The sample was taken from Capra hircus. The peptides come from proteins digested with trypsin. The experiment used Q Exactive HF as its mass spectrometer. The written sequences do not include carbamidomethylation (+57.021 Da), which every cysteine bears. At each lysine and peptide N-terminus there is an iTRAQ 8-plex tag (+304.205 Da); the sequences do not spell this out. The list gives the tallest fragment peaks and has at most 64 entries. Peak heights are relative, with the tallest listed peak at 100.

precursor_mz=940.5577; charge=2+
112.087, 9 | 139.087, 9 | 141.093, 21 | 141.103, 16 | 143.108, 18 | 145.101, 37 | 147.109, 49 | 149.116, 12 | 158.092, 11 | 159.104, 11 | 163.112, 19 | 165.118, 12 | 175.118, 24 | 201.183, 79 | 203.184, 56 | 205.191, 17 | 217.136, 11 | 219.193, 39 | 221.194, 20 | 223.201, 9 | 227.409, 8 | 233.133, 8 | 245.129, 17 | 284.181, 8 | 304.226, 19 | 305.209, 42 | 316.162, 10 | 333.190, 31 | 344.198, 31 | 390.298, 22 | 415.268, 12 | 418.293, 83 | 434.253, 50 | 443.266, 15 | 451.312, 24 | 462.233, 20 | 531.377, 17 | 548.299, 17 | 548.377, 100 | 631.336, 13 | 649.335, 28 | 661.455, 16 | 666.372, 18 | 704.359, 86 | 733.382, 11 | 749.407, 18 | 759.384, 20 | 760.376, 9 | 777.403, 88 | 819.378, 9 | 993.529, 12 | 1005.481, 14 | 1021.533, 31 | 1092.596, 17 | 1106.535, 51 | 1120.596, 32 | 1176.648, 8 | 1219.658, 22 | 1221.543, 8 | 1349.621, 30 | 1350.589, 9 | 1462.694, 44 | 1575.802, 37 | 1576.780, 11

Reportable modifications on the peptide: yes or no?
Modifications to report: none.

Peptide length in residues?
11 residues.

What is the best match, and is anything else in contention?
ENTQPFVVLPK (very strong)

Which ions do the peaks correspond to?
451.312 y1 | 548.377 y2 | 661.455 y3 | 434.253 b1 | 548.299 b2 | 649.335 b3 | 777.403 b4 | 1021.533 b6 | 1120.596 b7 | 1219.658 b8 | 631.336 b3-H2O | 759.384 b4-H2O | 760.376 b4-NH3 | 749.407 a4 | 993.529 a6 | 1092.596 a7 | 344.198 int. PFV | 443.266 int. PFVV
Likely also present: ILGADTSVDLEETGR, 2+, precursor 940.50. Ions: 175.118 y1 | 333.190 y3 | 462.233 y4 | 531.377 b2 | 704.359 y6 | 819.378 y7 | 1005.481 y9 | 1106.535 y10 | 1349.621 y13 | 1462.694 y14